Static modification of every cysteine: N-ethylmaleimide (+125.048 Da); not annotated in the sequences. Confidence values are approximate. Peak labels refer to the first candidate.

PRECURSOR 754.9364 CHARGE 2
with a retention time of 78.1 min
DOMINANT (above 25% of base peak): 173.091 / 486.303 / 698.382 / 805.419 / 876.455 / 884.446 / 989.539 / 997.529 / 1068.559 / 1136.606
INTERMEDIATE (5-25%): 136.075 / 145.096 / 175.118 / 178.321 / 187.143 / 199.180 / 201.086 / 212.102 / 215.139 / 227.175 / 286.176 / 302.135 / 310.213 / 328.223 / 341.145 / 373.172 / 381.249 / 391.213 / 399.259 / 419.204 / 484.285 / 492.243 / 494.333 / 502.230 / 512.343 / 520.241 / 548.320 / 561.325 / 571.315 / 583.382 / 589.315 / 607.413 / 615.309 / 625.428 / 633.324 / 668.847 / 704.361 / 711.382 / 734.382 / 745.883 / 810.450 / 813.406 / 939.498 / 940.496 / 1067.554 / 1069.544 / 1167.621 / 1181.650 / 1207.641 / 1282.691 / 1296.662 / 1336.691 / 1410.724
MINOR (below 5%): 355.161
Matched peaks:
175.12 y1 +R
486.30 y4 +PTI
698.38 y6 +PD
813.41 y7 +D
884.45 y8 +A
997.53 y9 +I
1068.56 y10 +A
1181.65 y11 +L
1282.69 y12 +T
227.18 b2 +LL
328.22 b3 +T
512.34 b5 +LA
625.43 b6 +I
310.21 b3-18
494.33 b5-18
607.41 b6-18
199.18 a2
286.18 int TLA
399.26 int LTLA
Peptide: LLTLAIADPDPTIR
Chance of being right: 99%
Modified residues: none | Elemental formula: C68H117N17O21 | Monoisotopic mass: 1507.8610 Da | Precursor error: -1.8 ppm | Intensity explained: 33%

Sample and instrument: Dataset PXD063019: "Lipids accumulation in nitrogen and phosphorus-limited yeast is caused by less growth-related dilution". The study covers Yarrowia lipolytica and Rhodotorula toruloides. Digestion: trypsin. Fragmented using HCD.